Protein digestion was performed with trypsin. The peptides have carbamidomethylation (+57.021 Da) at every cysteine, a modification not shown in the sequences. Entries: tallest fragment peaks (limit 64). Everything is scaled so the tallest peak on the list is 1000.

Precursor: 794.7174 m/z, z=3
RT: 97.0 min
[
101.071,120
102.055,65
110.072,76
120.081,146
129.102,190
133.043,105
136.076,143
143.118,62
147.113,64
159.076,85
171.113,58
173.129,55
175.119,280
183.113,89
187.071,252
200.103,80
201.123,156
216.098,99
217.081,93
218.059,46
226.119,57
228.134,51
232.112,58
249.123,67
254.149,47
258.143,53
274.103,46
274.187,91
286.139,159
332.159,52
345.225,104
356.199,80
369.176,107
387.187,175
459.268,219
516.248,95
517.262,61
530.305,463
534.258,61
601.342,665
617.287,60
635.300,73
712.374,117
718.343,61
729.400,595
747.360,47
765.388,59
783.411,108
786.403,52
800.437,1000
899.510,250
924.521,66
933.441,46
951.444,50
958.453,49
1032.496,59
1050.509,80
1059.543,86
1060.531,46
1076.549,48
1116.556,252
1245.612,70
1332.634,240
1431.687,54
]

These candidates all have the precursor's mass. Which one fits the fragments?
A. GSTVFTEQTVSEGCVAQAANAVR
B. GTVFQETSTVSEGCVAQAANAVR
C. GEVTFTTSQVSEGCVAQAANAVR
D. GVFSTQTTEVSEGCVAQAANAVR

GEVTFTTSQVSEGCVAQAANAVR, option C.

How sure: 0.99
Ion assignments: y8 = 800.44, y6 = 601.34, y7 = 729.40, y5 = 530.31, y1 = 175.12, y11 = 1116.56, b2 = 187.07, y9 = 899.51, y13 = 1332.63, y4 = 459.27, b4 = 387.19, b3 = 286.14, internal-VT = 201.12, Imm-F = 120.08, Imm-Q = 101.07, y7-NH3 = 712.37, y8-NH3 = 783.41, b4-H2O = 369.18, Imm-C(cam) = 133.04, y3 = 345.23, internal-SQ = 216.10, b5-H2O = 516.25, internal-SE = 217.08, y2 = 274.19, internal-VT-H2O = 183.11, y10 = 1059.54, a2 = 159.08, internal-AQ = 200.10, b10 = 1050.51, b6 = 635.30, y12 = 1245.61, internal-TF = 249.12, Imm-E = 102.06, internal-VA-CO = 143.12, b5 = 534.26, b7-H2O = 718.34, b6-H2O = 617.29, b10-H2O = 1032.50, internal-VA = 171.11, internal-VT-CO = 173.13, y14 = 1431.69, a3 = 258.14, internal-QV = 228.13, b9 = 951.44, b9-H2O = 933.44, internal-GC = 218.06, internal-SEG = 274.10